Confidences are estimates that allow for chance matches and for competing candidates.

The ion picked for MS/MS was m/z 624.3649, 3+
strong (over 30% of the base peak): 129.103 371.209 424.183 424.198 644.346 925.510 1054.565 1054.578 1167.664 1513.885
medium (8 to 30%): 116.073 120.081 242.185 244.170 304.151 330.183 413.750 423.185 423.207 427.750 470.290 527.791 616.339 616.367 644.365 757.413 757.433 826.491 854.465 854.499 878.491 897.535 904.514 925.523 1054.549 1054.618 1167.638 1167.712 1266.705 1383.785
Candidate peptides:
1. IPVSRGFPIAEVFTLKP | fairly confident, 90%
Modifications: none
Molecular formula: C90H143N21O22
Error: +0.6 ppm
Matched intensity: 29%
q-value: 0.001
Protein: HLA class II histocompatibility antigen, DM alpha chain (HLA-DMA, P28067)
Location: 120-136
Annotation: 116.07 = y1, 120.08 = imm. F, 244.17 = y2, 427.75 = b8^2+, 644.35 = int. PVSRGF, 757.43 = b7, 826.49 = a8, 854.50 = b8, 878.49 = b16^2+, 904.51 = y8, 1167.66 = b11, 1266.71 = b12

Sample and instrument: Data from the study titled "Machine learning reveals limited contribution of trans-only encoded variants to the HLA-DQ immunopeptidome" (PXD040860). Taxonomy: Homo sapiens. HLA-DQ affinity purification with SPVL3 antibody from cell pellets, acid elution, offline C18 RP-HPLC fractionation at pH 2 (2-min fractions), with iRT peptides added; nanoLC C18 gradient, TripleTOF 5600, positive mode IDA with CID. Sample details: run type: fraction series; strain: IHW09004; material: HLA-homozygous B lymphoblastoid cells; medium: RPMI with 15% fetal bovine serum and sodium pyruvate; extract: HLA-DQ-bound peptides (SPVL3 antibody affinity eluate); fraction: RP-HPLC fraction 26. The spectra come from peptides that were not subjected to protease digestion. Instrument | TripleTOF 5600.